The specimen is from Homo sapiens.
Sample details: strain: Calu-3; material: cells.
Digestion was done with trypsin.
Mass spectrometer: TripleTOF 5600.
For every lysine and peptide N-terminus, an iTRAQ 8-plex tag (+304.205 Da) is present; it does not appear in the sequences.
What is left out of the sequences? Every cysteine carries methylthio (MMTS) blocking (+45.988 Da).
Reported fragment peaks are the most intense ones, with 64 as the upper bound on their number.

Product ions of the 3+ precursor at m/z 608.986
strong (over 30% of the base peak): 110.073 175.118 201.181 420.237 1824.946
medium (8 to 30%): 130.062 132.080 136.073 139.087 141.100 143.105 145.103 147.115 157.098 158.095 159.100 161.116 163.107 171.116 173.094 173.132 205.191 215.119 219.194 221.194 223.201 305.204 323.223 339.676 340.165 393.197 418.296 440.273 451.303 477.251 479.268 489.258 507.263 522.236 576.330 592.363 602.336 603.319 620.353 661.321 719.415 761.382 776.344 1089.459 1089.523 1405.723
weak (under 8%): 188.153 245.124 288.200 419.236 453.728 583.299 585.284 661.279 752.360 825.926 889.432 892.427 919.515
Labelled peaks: 158.095 y1-NH3, 175.118 y1, 245.124 y2-NH3, 339.676 y5²⁺, 393.197 y3, 420.237 b1, 453.728 y7²⁺, 479.268 a2, 489.258 b2-H2O, 507.263 b2, 522.236 y4, 592.363 a3, 602.336 b3-H2O, 603.319 precursor-NH3³⁺, 620.353 b3, 661.321 y5-NH3, 719.415 b4, 776.344 y6-NH3, 825.926 b12²⁺, 889.432 y7-NH3, 919.515 b6, 1405.723 y12, 1824.946 precursor
Ranking: {"DSIVAELDREMSR": "99%"}
PTMs: only the fixed ones
Intensity explained: 44%
Backbone bonds with an ion: 9 of 12
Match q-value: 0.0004
Residues the ladder does not order: A5-E6, L7-D8, M11-S12